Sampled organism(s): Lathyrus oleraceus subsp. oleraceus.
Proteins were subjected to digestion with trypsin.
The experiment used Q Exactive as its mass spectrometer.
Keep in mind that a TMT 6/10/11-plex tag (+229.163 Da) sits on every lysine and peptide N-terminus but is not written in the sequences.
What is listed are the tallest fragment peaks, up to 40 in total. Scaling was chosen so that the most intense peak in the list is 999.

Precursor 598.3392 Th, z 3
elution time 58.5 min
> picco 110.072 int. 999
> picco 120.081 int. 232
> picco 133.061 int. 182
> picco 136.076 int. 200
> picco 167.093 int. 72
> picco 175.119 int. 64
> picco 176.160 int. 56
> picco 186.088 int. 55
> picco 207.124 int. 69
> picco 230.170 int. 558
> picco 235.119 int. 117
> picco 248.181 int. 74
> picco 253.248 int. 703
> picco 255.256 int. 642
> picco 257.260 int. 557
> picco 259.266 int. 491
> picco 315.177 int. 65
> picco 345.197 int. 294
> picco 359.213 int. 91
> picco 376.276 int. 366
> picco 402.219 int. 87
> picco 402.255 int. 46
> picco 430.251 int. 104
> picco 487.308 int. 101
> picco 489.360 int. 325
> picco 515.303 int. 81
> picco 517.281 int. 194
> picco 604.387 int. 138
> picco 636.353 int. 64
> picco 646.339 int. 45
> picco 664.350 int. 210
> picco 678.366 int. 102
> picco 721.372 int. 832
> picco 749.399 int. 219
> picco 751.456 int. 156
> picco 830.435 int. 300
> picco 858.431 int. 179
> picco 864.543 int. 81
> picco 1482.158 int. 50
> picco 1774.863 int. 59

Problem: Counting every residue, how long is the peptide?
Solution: The peptide is 12 residues long.

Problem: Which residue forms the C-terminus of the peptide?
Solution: Lysine [K].

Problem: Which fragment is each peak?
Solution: 110.07 [H immonium], 120.08 [F immonium], 230.17 [tag ion], 359.21 [b1], 376.28 [y1], 402.26 [a2], 430.25 [b2], 489.36 [y2], 517.28 [b3], 604.39 [y3], 636.35 [a4], 646.34 [b4-H2O], 664.35 [b4], 721.37 [b5], 751.46 [y4], 830.44 [a6], 858.43 [b6], 864.54 [y5]

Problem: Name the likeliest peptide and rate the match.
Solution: EASFGHAIFDIK
Match probability: 99%
Alternative assignments: none found

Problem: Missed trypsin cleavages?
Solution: Zero.

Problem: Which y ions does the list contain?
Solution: y1, y2, y3, y4 and y5.

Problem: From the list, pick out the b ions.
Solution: b1, b2, b3, b4, b5 and b6.

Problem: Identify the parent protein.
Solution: Purple acid phosphatase (KIW84_074851, A0A9D4VTU8, Pisum sativum), residues 417 to 428 (not unique: other genes encoding it, 1).